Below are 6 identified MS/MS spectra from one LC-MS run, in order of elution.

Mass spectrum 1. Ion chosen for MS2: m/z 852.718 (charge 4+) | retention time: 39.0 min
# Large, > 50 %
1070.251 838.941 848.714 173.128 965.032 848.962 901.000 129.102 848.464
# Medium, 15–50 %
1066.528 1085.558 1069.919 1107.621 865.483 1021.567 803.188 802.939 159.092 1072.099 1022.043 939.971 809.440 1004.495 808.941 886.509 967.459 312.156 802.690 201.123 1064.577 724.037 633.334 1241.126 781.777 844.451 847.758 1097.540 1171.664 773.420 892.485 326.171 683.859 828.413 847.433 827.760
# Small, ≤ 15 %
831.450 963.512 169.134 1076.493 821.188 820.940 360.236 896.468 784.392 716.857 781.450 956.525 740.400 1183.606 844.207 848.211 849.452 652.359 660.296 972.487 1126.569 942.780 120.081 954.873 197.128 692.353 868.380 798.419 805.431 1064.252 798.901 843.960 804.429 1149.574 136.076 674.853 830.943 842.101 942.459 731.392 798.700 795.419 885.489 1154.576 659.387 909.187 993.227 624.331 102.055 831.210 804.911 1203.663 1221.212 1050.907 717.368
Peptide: SLGSSNHANVVKATLQALASLRTSDQVLADRGK
Est. probability: 99%
Mods: none
Formula: C143H247N47O49
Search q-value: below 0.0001
Measured neutral mass: 3406.843 Da
Fragment annotation: 129.102 -> y1-H2O | 159.092 -> y4(3+) | 173.128 -> a2 | 201.123 -> b2 | 360.236 -> y3 | 624.331 -> b13-H2O(2+) | 633.334 -> b13(2+) | 659.387 -> y6 | 674.853 -> b14-H2O(2+) | 683.859 -> b14(2+) | 731.392 -> b15-H2O(2+) | 740.400 -> b15(2+) | 773.420 -> y14(2+) | 781.450 -> y22(3+) | 781.777 -> y22(3+)+i | 795.419 -> b16-H2O(2+) | 802.690 -> y31(4+) | 802.939 -> y31(4+)+i | 803.188 -> y31(4+)+2i | 804.429 -> b16(2+) | 808.941 -> y15(2+) | 809.440 -> y15(2+)+i | 830.943 -> b17-H2O(2+) | 831.450 -> b17-H2O(2+)+i | 848.211 -> precursor-H2O(4+) | 848.464 -> precursor-NH3(4+) | 848.714 -> precursor-NH3(4+)+i | 848.962 -> precursor-NH3(4+)+2i | 865.483 -> y16(2+) | 886.509 -> y8 | 892.485 -> y17-NH3(2+) | 901.000 -> y17(2+) | 909.187 -> y26(3+) | 954.873 -> y27(3+) | 956.525 -> y18-NH3(2+) | 965.032 -> y18(2+) | 967.459 -> b10 | 1021.567 -> y19(2+) | 1050.907 -> y30(3+) | 1066.528 -> b11 | 1069.919 -> y31(3+) | 1070.251 -> y31(3+)+i | 1072.099 -> y20(2+) | 1107.621 -> y21(2+) | 1171.664 -> y22(2+) | 1221.212 -> y23(2+)

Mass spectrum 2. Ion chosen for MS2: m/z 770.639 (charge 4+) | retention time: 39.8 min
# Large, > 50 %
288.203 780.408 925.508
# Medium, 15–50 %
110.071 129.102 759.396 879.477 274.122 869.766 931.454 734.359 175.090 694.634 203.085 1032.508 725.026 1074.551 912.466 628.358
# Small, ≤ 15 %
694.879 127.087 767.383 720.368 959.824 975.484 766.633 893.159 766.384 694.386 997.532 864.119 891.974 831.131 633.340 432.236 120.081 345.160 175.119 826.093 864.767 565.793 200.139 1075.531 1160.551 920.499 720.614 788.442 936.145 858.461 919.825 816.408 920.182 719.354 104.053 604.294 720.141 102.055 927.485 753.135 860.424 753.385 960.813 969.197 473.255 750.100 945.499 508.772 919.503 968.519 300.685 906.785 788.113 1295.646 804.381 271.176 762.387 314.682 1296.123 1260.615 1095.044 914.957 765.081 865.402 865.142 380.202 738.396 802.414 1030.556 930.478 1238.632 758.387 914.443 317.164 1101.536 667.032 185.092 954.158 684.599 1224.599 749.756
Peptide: AMAAKMAELGFRVVSNGTDNHVFMVDLR
Est. probability: 99%
Mods: none
Formula: C133H215N39O39S3
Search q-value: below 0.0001
Measured neutral mass: 3078.527 Da
Fragment annotation: 102.055 -> Imm-E | 104.053 -> Imm-M | 110.071 -> Imm-H | 120.081 -> Imm-F | 175.090 -> a2 | 175.119 -> y1 | 200.139 -> int AK | 203.085 -> b2 | 271.176 -> y2-NH3 | 274.122 -> b3 | 288.203 -> y2 | 317.164 -> a4 | 345.160 -> b4 | 473.255 -> b5 | 508.772 -> y8(2+) | 565.793 -> y9(2+) | 604.294 -> b6 | 633.340 -> y5 | 734.359 -> b21(3+) | 738.396 -> b14(2+) | 759.396 -> y20(3+) | 766.384 -> precursor-NH3(4+) | 766.633 -> precursor-NH3(4+)+i | 767.383 -> b22(3+) | 780.408 -> y6 | 802.414 -> y21(3+) | 804.381 -> b8 | 816.408 -> b23(3+) | 826.093 -> y22(3+) | 869.766 -> y23(3+) | 879.477 -> y7 | 912.466 -> y24(3+) | 931.454 -> b26(3+) | 936.145 -> y25(3+) | 959.824 -> y26(3+) | 975.484 -> b19(2+) | 1032.508 -> b20(2+) | 1238.632 -> y22(2+) | 1260.615 -> b12-NH3

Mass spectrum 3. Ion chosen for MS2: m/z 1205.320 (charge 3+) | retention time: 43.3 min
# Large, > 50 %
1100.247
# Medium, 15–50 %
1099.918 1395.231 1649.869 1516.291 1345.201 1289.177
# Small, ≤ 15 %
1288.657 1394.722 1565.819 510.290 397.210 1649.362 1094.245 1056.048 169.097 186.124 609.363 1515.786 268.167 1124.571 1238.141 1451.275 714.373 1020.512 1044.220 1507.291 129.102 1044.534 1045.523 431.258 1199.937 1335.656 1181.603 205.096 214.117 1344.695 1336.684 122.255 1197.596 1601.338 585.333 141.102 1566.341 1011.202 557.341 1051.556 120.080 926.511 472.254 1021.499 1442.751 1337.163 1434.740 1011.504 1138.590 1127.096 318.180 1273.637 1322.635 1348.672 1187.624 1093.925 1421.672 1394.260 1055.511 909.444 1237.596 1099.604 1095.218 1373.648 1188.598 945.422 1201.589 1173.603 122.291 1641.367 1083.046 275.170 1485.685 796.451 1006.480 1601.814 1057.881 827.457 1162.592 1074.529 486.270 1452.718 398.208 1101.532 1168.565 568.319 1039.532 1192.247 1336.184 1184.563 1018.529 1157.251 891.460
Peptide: FGIPAVELVLTNLHAGGKFGQGAYKYSGGLHGVGAK
Est. probability: 90%
Mods: none
Formula: C167H257N45O45
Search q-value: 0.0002
Measured neutral mass: 3612.938 Da
Fragment annotation: 120.080 -> Imm-F | 129.102 -> y1-H2O | 205.096 -> b2 | 275.170 -> y3 | 318.180 -> b3 | 431.258 -> y5 | 486.270 -> b5 | 557.341 -> a6 | 568.319 -> y6 | 585.333 -> b6 | 714.373 -> b7 | 827.457 -> b8 | 926.511 -> b9 | 1011.504 -> y21-NH3(2+) | 1045.523 -> y11 | 1336.184 -> y27-NH3(2+) | 1336.684 -> y13 | 1344.695 -> y27(2+) | 1394.260 -> y28(2+) | 1649.869 -> y17

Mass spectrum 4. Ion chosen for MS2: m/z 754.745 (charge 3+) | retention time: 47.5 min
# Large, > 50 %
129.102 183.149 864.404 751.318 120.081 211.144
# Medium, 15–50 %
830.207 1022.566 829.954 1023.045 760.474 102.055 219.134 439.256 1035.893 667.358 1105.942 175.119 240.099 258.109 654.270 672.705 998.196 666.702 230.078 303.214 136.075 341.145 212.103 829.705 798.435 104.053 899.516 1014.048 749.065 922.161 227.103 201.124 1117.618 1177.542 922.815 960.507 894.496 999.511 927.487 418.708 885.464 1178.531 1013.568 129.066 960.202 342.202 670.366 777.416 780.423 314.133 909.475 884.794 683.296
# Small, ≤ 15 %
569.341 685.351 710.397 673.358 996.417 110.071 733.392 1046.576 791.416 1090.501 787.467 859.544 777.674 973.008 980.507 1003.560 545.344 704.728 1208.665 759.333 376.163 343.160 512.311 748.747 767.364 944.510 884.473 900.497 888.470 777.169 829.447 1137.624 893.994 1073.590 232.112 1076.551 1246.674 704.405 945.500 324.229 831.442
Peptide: EQLDKAIEAFCKVGKNLGVIS
Est. probability: 90%
Mods: none
Formula: C100H168N26O31S
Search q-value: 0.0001
Measured neutral mass: 2261.213 Da
Fragment annotation: 102.055 -> a1 | 120.081 -> Imm-F | 201.124 -> y2-H2O | 219.134 -> y2 | 240.099 -> b2-H2O | 258.109 -> b2 | 685.351 -> b6 | 748.747 -> precursor-H2O(3+) | 749.065 -> precursor-NH3(3+) | 780.423 -> b7-H2O | 787.467 -> y8 | 798.435 -> b7 | 909.475 -> b8-H2O | 927.487 -> b8 | 944.510 -> b17(2+) | 973.008 -> b18(2+) | 980.507 -> b9-H2O | 1014.048 -> b19-NH3(2+) | 1022.566 -> b19(2+) | 1117.618 -> y11 | 1246.674 -> y12-H2O

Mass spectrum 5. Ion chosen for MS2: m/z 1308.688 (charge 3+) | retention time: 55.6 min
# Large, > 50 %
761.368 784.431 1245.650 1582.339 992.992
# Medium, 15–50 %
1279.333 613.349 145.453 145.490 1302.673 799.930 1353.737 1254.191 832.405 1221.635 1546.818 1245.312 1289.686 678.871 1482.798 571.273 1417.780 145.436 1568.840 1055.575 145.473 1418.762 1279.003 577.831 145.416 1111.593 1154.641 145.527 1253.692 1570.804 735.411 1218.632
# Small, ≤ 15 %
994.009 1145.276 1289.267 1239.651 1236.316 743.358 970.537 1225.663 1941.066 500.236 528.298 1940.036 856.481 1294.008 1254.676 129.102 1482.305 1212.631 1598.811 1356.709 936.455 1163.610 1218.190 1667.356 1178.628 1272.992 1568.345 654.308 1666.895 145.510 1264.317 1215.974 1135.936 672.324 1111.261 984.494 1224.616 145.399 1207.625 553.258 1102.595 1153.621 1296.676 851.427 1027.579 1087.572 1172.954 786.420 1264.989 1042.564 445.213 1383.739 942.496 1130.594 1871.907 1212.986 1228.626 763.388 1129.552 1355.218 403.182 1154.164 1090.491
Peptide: LGQRLTDSALVAMIEIIDLPREAAEKEEAPATTEATA
Est. probability: 99%
Mods: none
Formula: C168H283N45O60S
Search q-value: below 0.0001
Measured neutral mass: 3923.042 Da
Fragment annotation: 403.182 -> int ATTE | 445.213 -> int AMIE | 500.236 -> int PATTE | 528.298 -> b10(2+) | 571.273 -> int PATTEA | 577.831 -> b11(2+) | 613.349 -> b12(2+) | 678.871 -> b13(2+) | 735.411 -> b14(2+) | 743.358 -> y8-H2O | 761.368 -> y8 | 784.431 -> b7 | 799.930 -> b15(2+) | 832.405 -> y9 | 856.481 -> b16(2+) | 936.455 -> y18(2+) | 942.496 -> b9 | 970.537 -> b18(2+) | 984.494 -> y19-NH3(2+) | 992.992 -> y19(2+) | 1055.575 -> b10 | 1090.491 -> y11 | 1154.641 -> b11 | 1163.610 -> y22(2+) | 1218.190 -> b22(2+) | 1253.692 -> b23(2+) | 1254.191 -> b23(2+)+i | 1302.673 -> precursor-H2O(3+) | 1353.737 -> b25(2+) | 1356.709 -> b13 | 1417.780 -> b26(2+) | 1482.305 -> b27(2+) | 1482.798 -> b27(2+)+i | 1546.818 -> b28(2+) | 1570.804 -> y30(2+) | 1582.339 -> b29(2+) | 1871.907 -> y18 | 1940.036 -> b18

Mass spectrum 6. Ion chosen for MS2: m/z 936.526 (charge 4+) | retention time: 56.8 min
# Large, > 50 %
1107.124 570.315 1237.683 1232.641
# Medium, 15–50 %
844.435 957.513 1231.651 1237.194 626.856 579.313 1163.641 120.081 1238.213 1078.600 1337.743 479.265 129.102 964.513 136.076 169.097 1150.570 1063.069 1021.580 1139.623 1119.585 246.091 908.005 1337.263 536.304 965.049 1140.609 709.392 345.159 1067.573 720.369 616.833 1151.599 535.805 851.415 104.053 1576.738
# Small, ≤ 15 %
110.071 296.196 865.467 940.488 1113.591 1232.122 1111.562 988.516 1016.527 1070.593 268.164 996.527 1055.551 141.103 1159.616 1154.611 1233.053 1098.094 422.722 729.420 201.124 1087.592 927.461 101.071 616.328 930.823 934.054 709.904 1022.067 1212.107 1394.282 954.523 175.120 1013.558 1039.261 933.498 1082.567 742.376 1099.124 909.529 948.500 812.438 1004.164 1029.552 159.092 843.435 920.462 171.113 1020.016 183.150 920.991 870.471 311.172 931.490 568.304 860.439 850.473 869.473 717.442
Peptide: LGAHEAPPAIISIFLGDLLDEIIEQIEKGGTKKAR
Est. probability: 90%
Mods: none
Formula: C169H280N44O51
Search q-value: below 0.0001
Measured neutral mass: 3742.075 Da
Fragment annotation: 101.071 -> Imm-Q | 110.071 -> Imm-H | 120.081 -> Imm-F | 141.103 -> int AP-CO | 169.097 -> int AP | 171.113 -> b2 | 175.120 -> y1 | 201.124 -> int IS | 422.722 -> b9(2+) | 479.265 -> b10(2+) | 535.805 -> b11(2+) | 536.304 -> b11(2+)+i | 570.315 -> b12-H2O(2+) | 579.313 -> b12(2+) | 626.856 -> b13-H2O(2+) | 709.392 -> b14(2+) | 717.442 -> y7 | 729.420 -> y13(2+) | 844.435 -> b9 | 850.473 -> y15(2+) | 908.005 -> y16(2+) | 957.513 -> b10 | 965.049 -> b19(2+) | 1013.558 -> b20-H2O(2+) | 1070.593 -> b11 | 1078.600 -> y19(2+) | 1098.094 -> y20-H2O(2+) | 1107.124 -> y20(2+) | 1139.623 -> b12-H2O | 1163.641 -> y21(2+) | 1237.194 -> y22(2+) | 1337.263 -> y24(2+)

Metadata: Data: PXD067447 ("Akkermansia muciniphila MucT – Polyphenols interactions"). The sample is from Akkermansia muciniphila ATCC BAA-835. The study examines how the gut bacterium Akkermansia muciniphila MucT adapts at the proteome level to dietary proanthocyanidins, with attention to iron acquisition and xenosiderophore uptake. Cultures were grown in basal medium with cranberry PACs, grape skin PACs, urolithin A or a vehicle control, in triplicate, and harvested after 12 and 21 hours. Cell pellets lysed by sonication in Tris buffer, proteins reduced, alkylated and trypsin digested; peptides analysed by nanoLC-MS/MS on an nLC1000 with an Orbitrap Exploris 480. Proteins were digested with trypsin. Fragmentation by HCD; spectra measured on Orbitrap Exploris 480.